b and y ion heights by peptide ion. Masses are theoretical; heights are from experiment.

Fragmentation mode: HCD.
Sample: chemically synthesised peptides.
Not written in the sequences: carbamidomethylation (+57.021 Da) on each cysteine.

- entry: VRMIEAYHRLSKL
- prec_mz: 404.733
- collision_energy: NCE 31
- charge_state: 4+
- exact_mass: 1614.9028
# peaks
987.573		3 = y8
916.536		4 = y7
753.473		32 = y6
700.381		16 = b6
629.344		39 = b5
616.414		17 = y5
615.354		5 = y10++
558.812		40 = y9++
506.285		23 = y12+++
500.301		75 = b4
495.610		7 = b12+++
494.290		83 = y8++
460.313		6 = y4
458.772		54 = y7++
387.217		100 = b3
377.240		57 = y6++
347.229		8 = y3
329.863		6 = y8+++
308.711		3 = y5++
306.184		8 = y7+++
260.197		19 = y2
256.177		98 = b2
194.112		9 = b3++
132.102		29 = y1

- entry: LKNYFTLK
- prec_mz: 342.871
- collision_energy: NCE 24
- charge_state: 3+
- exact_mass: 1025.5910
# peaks
785.419		12 = y6
767.409		6 = b6
671.376		6 = y5
666.361		4 = b5
519.293		27 = b4
508.313		30 = y4
457.261		67 = y7++
384.208		2 = b6++
361.245		100 = y3
356.229		12 = b3
336.192		2 = y5++
260.197		31 = y2
254.660		7 = y4++
242.186		14 = b2
181.126		5 = y3++
147.113		61 = y1

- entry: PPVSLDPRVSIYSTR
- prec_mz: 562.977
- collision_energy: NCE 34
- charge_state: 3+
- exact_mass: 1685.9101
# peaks
825.446		3 = y7
795.436		6 = y14++
746.910		2 = y13++
726.378		2 = y6
697.375		2 = y12++
609.324		22 = b6
539.804		100 = y9++
381.213		1 = b4
294.181		2 = b3
175.119		3 = y1

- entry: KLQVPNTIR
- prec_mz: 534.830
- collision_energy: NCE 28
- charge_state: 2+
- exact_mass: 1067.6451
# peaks
940.557		37 = y8
894.541		3 = b8
827.473		65 = y7
781.457		1 = b7
699.415		34 = y6
600.346		100 = y5
503.294		2 = y4
470.782		3 = y8++
469.313		26 = b4
414.240		2 = y7++
370.245		14 = b3
300.677		4 = y5++
288.203		2 = y2
242.186		17 = b2
175.119		10 = y1

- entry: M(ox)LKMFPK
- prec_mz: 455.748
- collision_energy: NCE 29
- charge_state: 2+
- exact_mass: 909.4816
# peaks
763.453		14 = y6
667.331		60 = b5
650.369		57 = y5
522.274		38 = y4
520.262		22 = b4
391.234		26 = y3
389.222		8 = b3
382.230		9 = y6++
325.688		9 = y5++
261.127		14 = b2
244.166		100 = y2
147.113		32 = y1

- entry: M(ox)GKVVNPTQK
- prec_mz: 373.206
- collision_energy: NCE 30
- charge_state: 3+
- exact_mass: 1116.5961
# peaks
785.452		3 = y7
686.383		3 = y6
645.339		4 = b6
587.315		10 = y5
531.296		19 = b5
485.788		3 = y9++
473.272		100 = y4
457.277		1 = y8++
432.228		22 = b4
376.219		38 = y3
333.159		9 = b3
323.173		7 = b6++
294.161		1 = y5++
275.171		19 = y2
237.140		68 = y4++
205.064		3 = b2
147.113		12 = y1

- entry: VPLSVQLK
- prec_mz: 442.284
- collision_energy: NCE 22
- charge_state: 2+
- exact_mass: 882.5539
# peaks
784.493		12 = y7
687.440		19 = y6
574.356		10 = y5
487.324		1 = y4
392.750		100 = y7++
344.224		2 = y6++
310.213		2 = b3
197.128		8 = b2

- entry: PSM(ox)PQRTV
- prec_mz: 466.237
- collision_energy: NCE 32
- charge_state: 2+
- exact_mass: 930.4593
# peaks
834.414		33 = y7
747.382		17 = y6
600.346		100 = y5
503.294		3 = y4
407.697		1 = b7++
375.235		4 = y3
374.195		4 = y6++
357.174		2 = b6++
332.127		7 = b3
300.677		6 = y5++
185.092		15 = b2

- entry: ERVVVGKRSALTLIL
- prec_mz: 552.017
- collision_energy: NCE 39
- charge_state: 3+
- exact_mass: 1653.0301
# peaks
761.975		10 = b14++
705.433		100 = b13++
648.891		83 = b12++
640.378		86 = b6
598.367		24 = b11++
583.356		12 = b5
541.825		7 = b10++
506.307		2 = b9++
484.288		12 = b4
462.791		5 = b8++
385.219		5 = b3
286.151		14 = b2
245.186		26 = y2
132.102		50 = y1

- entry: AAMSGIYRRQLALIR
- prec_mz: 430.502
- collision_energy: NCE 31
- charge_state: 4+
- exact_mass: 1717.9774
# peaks
723.439		3 = y12++
713.467		1 = y6
549.987		56 = y14+++
526.308		100 = y13+++
482.628		30 = y12+++
472.324		1 = y4
453.617		4 = y11+++
175.119		5 = y1
143.081		6 = b2

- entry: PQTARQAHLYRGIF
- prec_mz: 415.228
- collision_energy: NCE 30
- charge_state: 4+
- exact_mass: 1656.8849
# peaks
905.499		6 = y7
768.440		64 = y6
753.400		26 = b7
716.894		15 = y12++
690.368		8 = b12++
682.363		6 = b6
666.370		16 = y11++
655.356		94 = y5
630.852		3 = y10++
520.951		51 = y13+++
502.275		7 = b9++
498.276		15 = b13+++
492.293		18 = y4
488.772		5 = y8++
478.265		35 = y12+++
460.581		37 = b12+++
453.253		9 = y7++
445.733		40 = b8++
444.583		5 = y11+++
441.574		8 = b11+++
398.203		2 = b4
389.540		2 = b10+++
384.724		6 = y6++
377.204		22 = b7++
341.685		10 = b6++
335.186		4 = b9+++
327.166		6 = b3
297.491		18 = b8+++
277.656		3 = b5++
226.119		22 = b2
166.086		100 = y1

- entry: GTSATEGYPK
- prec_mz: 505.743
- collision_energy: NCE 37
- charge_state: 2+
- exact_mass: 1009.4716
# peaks
852.410		17 = y8
765.378		12 = y7
694.341		28 = y6
593.293		14 = y5
464.250		19 = y4
407.229		6 = y3
347.674		2 = y6++
244.166		100 = y2
159.076		21 = b2
147.113		11 = y1

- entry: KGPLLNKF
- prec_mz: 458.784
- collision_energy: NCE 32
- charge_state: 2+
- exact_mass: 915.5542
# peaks
788.466		85 = y7
751.482		46 = b7
731.445		35 = y6
623.388		50 = b6
521.308		35 = y4
509.345		85 = b5
408.224		50 = y3
396.261		54 = b4
366.226		38 = y6++
294.181		62 = y2
186.124		15 = b2
166.086		100 = y1

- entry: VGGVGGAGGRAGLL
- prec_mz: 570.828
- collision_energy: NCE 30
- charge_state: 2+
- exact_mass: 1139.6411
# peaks
1041.580		7 = y13
1009.554		3 = b13
984.559		4 = y12
927.537		4 = y11
896.470		4 = b12
828.469		100 = y10
771.447		28 = y9
768.411		2 = b10
714.426		12 = y8
643.389		32 = y7
612.310		1 = b9
586.367		6 = y6
529.346		2 = y5
521.294		3 = y13++
505.281		4 = b13++
498.267		2 = b7
492.783		3 = y12++
464.272		4 = y11++
448.738		2 = b12++
427.230		1 = b6
420.228		5 = b11++
414.738		3 = y10++
370.208		3 = b5
357.716		1 = y8++
313.187		14 = b4
245.186		2 = y2
214.119		38 = b3
157.097		11 = b2
132.102		13 = y1